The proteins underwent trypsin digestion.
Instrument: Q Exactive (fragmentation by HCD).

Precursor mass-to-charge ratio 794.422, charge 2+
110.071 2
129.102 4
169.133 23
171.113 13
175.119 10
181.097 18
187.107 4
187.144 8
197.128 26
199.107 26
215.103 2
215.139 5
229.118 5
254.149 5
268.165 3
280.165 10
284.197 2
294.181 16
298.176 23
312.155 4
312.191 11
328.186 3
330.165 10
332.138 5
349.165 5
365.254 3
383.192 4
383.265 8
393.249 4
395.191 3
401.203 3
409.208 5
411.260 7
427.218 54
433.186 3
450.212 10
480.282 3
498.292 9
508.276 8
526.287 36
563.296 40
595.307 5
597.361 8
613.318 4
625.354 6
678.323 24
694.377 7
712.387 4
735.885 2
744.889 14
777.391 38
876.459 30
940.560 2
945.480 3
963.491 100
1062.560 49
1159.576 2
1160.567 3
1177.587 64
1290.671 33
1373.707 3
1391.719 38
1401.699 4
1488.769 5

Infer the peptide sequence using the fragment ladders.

Taking the precursor at m/z 794.422 with its charge of 2+, we get a neutral mass of 1586.829 Da.

y ions, from the C-terminus, starting at water plus a proton (19.018):
y1 175.119: +156.101 = R
y(n) 349.165: +174.046 = a gap consistent with S + S
y(n) 450.212: +101.047 = T
y(n) 563.296: +113.084 = L/I
y(n) 678.323: +115.027 = D
y(n) 777.391: +99.068 = V
y(n) 876.459: +99.068 = V
y(n) 963.491: +87.032 = S
y(n) 1062.560: +99.069 = V
y(n) 1177.587: +115.027 = D
y(n) 1290.671: +113.084 = L/I
y(n) 1391.719: +101.048 = T
y(n) 1488.769: +97.050 = P
From the last y ion to the intact peptide (MH+): 99.07 = V

Start at 1.007 (a proton) and follow the b series from the N-terminus:
b2 197.128: +196.121 = a gap that may be P + V (this step gives no order)
b3 298.176: +101.048 = T
b4 411.260: +113.084 = L/I
b5 526.287: +115.027 = D
b6 625.354: +99.067 = V
b7 712.387: +87.033 = S

What the steps support is VPTLDVSVVDLT[174.046 Da]R; they leave the rest open. Leu and Ile weigh the same, so both are written L.

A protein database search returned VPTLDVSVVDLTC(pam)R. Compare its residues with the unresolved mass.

- C(pam): calculated 174.046, observed 174.046
Peptide mass: 1586.834 Da (calculated).

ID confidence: high
Peak labels: a2 (169.133); internal-PT-CO (171.113); y1 (175.119); internal-PT-H2O (181.097); internal-VS (187.107); internal-TL-CO (187.144); b2 (197.128); internal-PT (199.107); internal-DV (215.103); internal-TL (215.139); internal-LD (229.118); b3-H2O (280.165); internal-PTL-H2O (294.181); b3 (298.176); internal-TLD-H2O (312.155); internal-PTL (312.191); internal-LDV (328.186); internal-TLD (330.165); y2-NH3 (332.138); y2 (349.165); a4 (383.265); b4-H2O (393.249); internal-DVSV (401.203); b4 (411.260); internal-PTLD (427.218); y3-NH3 (433.186); y3 (450.212); a5 (498.292); b5-H2O (508.276); b5 (526.287); y4 (563.296); a6 (597.361); internal-PTLDVS (613.318); b6 (625.354); y5 (678.323); b7-H2O (694.377); b7 (712.387); y13-H2O++ (735.885); y13++ (744.889); y6 (777.391); y7 (876.459); y8-H2O (945.480); y8 (963.491); y9 (1062.560); y10-H2O (1159.576); y10-NH3 (1160.567); y10 (1177.587); y11 (1290.671); y12-H2O (1373.707); y12 (1391.719); y13 (1488.769)